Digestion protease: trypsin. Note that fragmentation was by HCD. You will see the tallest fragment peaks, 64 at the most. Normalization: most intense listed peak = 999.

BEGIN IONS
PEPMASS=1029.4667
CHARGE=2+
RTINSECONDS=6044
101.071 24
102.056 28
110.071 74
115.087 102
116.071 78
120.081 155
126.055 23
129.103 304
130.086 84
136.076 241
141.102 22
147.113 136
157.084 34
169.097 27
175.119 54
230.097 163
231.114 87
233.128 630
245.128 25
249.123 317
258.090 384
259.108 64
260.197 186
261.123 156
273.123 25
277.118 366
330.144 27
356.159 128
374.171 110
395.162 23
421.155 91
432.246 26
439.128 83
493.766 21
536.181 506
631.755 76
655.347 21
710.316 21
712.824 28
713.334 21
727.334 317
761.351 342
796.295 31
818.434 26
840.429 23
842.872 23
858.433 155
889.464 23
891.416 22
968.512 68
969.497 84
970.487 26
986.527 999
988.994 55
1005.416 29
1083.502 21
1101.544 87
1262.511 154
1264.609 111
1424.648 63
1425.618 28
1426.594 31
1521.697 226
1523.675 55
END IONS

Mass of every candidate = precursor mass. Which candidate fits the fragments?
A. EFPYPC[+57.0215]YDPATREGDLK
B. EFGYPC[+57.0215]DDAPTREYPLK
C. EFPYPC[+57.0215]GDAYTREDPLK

A: EFPYPC[+57.0215]YDPATREGDLK. b and y ions with a match: 17 for A, 4 for B and 11 for C.

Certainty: secure, 99%
Peak assignments: 102.056 -> a1; 120.081 -> imm. F; 129.103 -> y1-H2O; 130.086 -> y1-NH3; 136.076 -> imm. Y; 141.102 -> int. PA-CO; 147.113 -> y1; 169.097 -> int. PA; 230.097 -> int. PC[+57.0215]-CO; 233.128 -> int. PY-CO; 245.128 -> int. FP; 249.123 -> a2; 258.090 -> int. PC[+57.0215]; 259.108 -> b2-H2O; 260.197 -> y2; 261.123 -> int. PY; 277.118 -> b2; 356.159 -> b3-H2O; 374.171 -> b3; 421.155 -> int. YPC[+57.0215]; 432.246 -> y4; 439.128 -> int. C[+57.0215]YD; 493.766 -> y9++; 536.181 -> int. PC[+57.0215]YD; 712.824 -> y12++; 761.351 -> y13++; 796.295 -> int. PYPC[+57.0215]YD; 818.434 -> y7; 842.872 -> y14++; 889.464 -> y8; 891.416 -> y15++; 968.512 -> y9-H2O; 969.497 -> y9-NH3; 986.527 -> y9; 1101.544 -> y10; 1264.609 -> y11; 1424.648 -> y12; 1521.697 -> y13